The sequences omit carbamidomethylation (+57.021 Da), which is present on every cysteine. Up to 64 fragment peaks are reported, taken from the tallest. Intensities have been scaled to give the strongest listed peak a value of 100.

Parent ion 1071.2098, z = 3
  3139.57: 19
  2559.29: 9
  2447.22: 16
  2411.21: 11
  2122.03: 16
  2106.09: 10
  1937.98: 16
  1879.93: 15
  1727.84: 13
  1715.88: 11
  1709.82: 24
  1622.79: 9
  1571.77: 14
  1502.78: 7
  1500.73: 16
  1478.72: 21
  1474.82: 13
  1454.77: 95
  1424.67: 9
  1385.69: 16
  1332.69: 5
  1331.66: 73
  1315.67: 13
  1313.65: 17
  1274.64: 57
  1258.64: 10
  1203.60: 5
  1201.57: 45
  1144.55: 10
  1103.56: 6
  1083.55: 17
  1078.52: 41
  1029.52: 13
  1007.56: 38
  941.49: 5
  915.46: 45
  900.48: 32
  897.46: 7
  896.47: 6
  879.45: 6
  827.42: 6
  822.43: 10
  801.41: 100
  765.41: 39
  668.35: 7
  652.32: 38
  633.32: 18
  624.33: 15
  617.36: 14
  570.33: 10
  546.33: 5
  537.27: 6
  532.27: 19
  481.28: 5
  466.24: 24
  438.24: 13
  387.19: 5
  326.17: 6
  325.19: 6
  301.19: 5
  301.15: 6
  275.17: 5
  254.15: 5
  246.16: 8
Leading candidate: TINHWIGGKPVEGLSGSFGPVYNPATGAQEK
How sure: secure
Modifications: none
Monoisotopic mass: 3210.6098 Da
Mass error: -0.7 ppm
Intensity explained: 58%
Backbone bonds with an ion: 16 of 30
Precursor neutral mass: 3210.608 Da
Order not fixed by the main ion series: T1-H4, K9-E12, G13-L14, G16-S17, P20-V21, P24-A25, G27-K31
Labelled peaks: 532.27 [y5], 633.32 [y6], 801.41 [y8], 915.46 [y9], 1078.52 [y10], 1274.64 [y12], 1331.66 [y13], 1478.72 [y14], 1622.79 [y16], 1709.82 [y17], 1879.93 [y19], 2447.22 [y25], 466.24 [b4], 652.32 [b5], 765.41 [b6], 822.43 [b7], 879.45 [b8], 1332.69 [b12], 1937.98 [b19], 2411.21 [b23], 387.19 [y3-NH3], 1313.65 [y13-H2O], 1315.67 [b12-NH3], 1715.88 [b17-H2O], 301.19 [a3], 438.24 [a4], 624.33 [a5], 254.15 [GPV internal], 301.15 [ATGA internal], 326.17 [PVE internal]

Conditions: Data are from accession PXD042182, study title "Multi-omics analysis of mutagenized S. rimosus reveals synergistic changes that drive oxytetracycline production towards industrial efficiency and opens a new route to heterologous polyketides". Sample from Streptomyces rimosus subsp. rimosus. Recorded for this sample: material: cells. The digesting enzyme was trypsin. Run on Q Exactive HF. Charge deconvolution was applied to those fragments whose charge was readable.